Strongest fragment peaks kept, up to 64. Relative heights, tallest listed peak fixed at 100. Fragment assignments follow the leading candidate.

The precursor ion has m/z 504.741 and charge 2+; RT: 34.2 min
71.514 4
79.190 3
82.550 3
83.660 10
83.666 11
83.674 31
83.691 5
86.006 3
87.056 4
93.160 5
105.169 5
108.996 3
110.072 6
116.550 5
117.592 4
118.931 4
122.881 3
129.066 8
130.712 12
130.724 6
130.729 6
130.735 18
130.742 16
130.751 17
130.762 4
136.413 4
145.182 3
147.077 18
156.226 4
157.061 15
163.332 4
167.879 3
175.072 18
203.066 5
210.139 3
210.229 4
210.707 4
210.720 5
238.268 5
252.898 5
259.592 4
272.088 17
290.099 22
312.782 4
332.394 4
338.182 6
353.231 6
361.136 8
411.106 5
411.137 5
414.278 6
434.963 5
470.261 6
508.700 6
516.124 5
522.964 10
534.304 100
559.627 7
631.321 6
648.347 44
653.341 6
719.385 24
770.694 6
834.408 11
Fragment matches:
N immonium 87.056
a2 147.077
b2-H2O 157.061
b2 175.072
SD internal 203.066
b3-H2O 272.088
b3 290.099
y2 338.182
PVR internal 353.231
b4 361.136
y4 534.304
y5-NH3 631.321
y5 648.347
y6 719.385
y7 834.408
Interpretation: SSDANPVRY
Confidence: high
Modified residues: none | Molecular formula: C42H65N13O16 | Calculated monoisotopic mass: 1007.4672 Da | Matched intensity: 49% | Precursor neutral mass: 1007.467 Da | Residues whose order the peaks leave open: P6-V7, R8-Y9

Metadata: The analysed material came from Homo sapiens. Data were acquired on peptides that had not been treated with a protease. Analysis was carried out on Q Exactive HF.